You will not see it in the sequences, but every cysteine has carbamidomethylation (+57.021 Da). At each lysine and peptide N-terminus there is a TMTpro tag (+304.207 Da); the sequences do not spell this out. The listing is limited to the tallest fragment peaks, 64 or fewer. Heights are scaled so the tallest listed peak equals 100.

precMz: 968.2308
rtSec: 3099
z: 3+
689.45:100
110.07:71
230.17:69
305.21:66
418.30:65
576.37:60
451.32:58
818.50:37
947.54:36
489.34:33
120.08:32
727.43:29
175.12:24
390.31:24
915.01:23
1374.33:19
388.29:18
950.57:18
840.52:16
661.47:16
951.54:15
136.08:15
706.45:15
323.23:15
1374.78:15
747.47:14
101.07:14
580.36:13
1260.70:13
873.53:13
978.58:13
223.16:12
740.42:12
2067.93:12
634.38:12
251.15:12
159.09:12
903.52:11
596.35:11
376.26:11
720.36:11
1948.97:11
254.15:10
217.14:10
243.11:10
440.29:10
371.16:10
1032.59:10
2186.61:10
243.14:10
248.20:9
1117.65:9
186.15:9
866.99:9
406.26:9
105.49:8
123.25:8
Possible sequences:
- LASIEEPSEIKEQLFEK (0.99)
Mods: only the fixed ones | Chemical formula: C113[13C]21H219N23[15N]6O40 | Monoisotopic mass: 2901.6521 Da | Precursor error: +6.4 ppm | Bonds covered: 11 of 16 | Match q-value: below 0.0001 | Order not fixed by the main ion series: P7-K11, E12-Q13
Fragment matches:
451.32,y1
580.36,y2
727.43,y3
840.52,y4
978.58,y11^2+
418.30,b1
489.34,b2
576.37,b3
689.45,b4
818.50,b5
947.54,b6
903.52,b11^2+
950.57,y5-H2O
951.54,y5-NH3
390.31,a1
101.07,Q immonium
120.08,F immonium
305.21,intact tag

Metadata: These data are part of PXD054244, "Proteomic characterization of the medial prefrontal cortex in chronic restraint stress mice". Sample origin: Mus musculus. Sample conditions: material: medial prefrontal cortex. Protein cleavage by trypsin. Analysis was carried out on Orbitrap Fusion Lumos.